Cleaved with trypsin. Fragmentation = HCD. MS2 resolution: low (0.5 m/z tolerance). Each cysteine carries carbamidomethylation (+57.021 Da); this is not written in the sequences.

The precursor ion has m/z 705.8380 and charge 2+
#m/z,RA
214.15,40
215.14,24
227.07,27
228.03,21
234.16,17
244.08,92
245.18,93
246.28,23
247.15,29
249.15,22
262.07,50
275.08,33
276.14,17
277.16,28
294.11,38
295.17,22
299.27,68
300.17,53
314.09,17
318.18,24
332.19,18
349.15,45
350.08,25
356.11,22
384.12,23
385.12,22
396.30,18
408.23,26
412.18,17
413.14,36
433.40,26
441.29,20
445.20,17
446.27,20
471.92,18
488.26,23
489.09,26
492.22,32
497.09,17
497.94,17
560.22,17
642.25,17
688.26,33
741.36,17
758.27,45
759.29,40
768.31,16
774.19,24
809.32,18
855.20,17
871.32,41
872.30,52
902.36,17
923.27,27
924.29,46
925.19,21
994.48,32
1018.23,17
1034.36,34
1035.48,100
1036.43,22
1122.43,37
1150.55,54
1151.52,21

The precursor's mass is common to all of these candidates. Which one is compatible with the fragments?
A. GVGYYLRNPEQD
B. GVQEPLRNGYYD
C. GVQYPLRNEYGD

It is A, GVGYYLRNPEQD.

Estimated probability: 99%
Annotated peaks: b3 at 214.15; y2 at 262.07; a4 at 349.15; y4 at 488.26; y6 at 758.27; b7 at 809.32; y7 at 871.32; b8 at 923.27; y8 at 1034.36